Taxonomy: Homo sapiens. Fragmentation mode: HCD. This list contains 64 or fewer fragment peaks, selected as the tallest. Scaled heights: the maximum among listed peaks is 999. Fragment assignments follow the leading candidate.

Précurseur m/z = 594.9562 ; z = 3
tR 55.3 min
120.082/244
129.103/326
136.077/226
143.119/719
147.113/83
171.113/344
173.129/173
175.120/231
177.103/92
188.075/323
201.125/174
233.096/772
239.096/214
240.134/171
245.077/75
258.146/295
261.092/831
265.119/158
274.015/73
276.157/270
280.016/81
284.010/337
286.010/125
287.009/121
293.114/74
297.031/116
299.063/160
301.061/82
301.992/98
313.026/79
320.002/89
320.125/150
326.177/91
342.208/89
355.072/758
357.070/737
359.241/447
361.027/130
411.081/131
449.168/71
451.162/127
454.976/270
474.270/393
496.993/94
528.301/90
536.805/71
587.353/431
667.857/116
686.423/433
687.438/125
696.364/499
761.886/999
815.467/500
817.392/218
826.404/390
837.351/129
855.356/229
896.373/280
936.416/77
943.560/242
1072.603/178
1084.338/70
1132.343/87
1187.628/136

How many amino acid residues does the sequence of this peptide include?
It contains 15 residues.

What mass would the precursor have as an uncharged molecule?
Using (m/z − 1.00728) × 3, the mass is 1781.847 Da.

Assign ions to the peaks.
175.120 (y1 +R), 359.241 (y3 +AL), 474.270 (y4 +D), 587.353 (y5 +I), 686.423 (y6 +V), 815.467 (y7 +E), 943.560 (y8 +K), 1072.603 (y9 +E), 536.805 (y9++), 1187.628 (y10 +D), 667.857 (y11++ +F), 696.364 (y12++ +G), 761.886 (y13++ +M), 826.404 (y14++ +E), 261.092 (b2 +ME), 233.096 (a2), 240.134 (internal-EK-H2O), 245.077 (internal-DE), 258.146 (internal-EK), 320.125 (internal-GFD), 449.168 (internal-GFDE), 120.082 (imm(F))

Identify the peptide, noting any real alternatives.
MEMGFDEKEVIDALR (confident)

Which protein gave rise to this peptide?
Ubiquitin-associated domain-containing protein 1 (UBAC1, Q9BSL1), residues 298 to 312.

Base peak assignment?
The m/z 761.886 peak is y13++, meaning the last 13 residues (MGFDEKEVIDALR), charge 2+.

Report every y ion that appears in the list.
y1, y3, y4, y5, y6, y7, y8, y9, y10, y11, y12, y13 and y14.

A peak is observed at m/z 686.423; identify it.
At m/z 686.423 the ion is y6, which denotes the last 6 residues (VIDALR), charge 1+.